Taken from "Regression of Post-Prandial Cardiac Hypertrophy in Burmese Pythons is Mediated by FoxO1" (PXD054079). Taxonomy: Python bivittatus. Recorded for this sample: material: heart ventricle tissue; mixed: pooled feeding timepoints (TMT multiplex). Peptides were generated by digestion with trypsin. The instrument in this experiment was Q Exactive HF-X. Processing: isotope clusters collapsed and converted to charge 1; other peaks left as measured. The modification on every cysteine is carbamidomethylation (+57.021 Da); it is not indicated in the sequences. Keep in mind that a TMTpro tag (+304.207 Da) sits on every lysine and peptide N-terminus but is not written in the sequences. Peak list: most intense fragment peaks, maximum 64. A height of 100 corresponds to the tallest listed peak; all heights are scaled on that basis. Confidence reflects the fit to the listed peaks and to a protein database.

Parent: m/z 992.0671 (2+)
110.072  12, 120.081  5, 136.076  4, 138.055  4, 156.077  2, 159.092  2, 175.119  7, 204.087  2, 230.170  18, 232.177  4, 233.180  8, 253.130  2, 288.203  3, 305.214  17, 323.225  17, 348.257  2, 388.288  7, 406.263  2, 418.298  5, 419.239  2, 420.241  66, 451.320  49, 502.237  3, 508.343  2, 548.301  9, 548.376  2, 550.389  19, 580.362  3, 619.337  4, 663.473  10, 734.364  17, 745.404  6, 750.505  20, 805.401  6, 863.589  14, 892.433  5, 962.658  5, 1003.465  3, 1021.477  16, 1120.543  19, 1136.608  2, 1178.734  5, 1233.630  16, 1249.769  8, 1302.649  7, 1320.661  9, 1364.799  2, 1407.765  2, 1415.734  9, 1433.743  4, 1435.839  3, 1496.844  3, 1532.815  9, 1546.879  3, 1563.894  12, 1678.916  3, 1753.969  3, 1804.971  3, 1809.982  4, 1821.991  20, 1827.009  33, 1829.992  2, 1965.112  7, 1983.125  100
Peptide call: N[Deamidated]QADASEVLSLVK
Chance of being right: 99%
Elemental formula: C74[13C]14H149N17[15N]4O29 | Calculated monoisotopic mass: 1982.1181 Da | Share of listed intensity explained: 70% | Protein: E1 ubiquitin-activating enzyme (UBA1, A0A9F5IFX0) | Position in protein: 351-363 | Species: Python bivittatus | Measured neutral mass: 1982.120 Da | Residues whose order the peaks leave open: none
Assigned peaks:
whole tag	305.214
b1	420.241
y1	451.320
b2	548.301
y2	550.389
b3	619.337
y3	663.473
b4	734.364
y4	750.505
b5	805.401
y5	863.589
b6	892.433
y6	962.658
b7-H2O	1003.465
b7	1021.477
b8	1120.543
y8	1178.734
b9	1233.630
y9	1249.769
b10-H2O	1302.649
b10	1320.661
y10	1364.799
b11-H2O	1415.734
b11	1433.743
y11	1435.839
b12	1532.815
y12-NH3	1546.879
y12	1563.894
precursor	1983.125